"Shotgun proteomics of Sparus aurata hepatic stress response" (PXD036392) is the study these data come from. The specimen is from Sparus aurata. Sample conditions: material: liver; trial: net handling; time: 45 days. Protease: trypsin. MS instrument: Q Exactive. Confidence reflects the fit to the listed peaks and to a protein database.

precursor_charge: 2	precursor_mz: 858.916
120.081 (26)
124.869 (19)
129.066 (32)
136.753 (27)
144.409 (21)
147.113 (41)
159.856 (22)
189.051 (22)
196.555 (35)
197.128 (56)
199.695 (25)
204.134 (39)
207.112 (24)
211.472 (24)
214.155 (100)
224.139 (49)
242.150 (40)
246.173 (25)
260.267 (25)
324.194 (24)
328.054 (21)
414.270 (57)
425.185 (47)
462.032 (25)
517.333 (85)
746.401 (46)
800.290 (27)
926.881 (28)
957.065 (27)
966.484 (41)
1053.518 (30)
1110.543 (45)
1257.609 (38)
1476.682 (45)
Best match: QIMSFGSGYGGN(deam)SLLGK (confident)
Elemental formula: C75H117N19O25S
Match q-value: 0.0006
Organism: Sparus aurata
Stretches of unproven order: Q1-I2, M3-S4, G8-Y9, G10-N12, S13-L15
Matched peaks:
y1	147.113
y2	204.134
y5	517.333
y8	746.401
y10	966.484
y11	1053.518
y12	1110.543
y13	1257.609
b2	242.150
b2-H2O	224.139
a2	214.155
imm(F)	120.081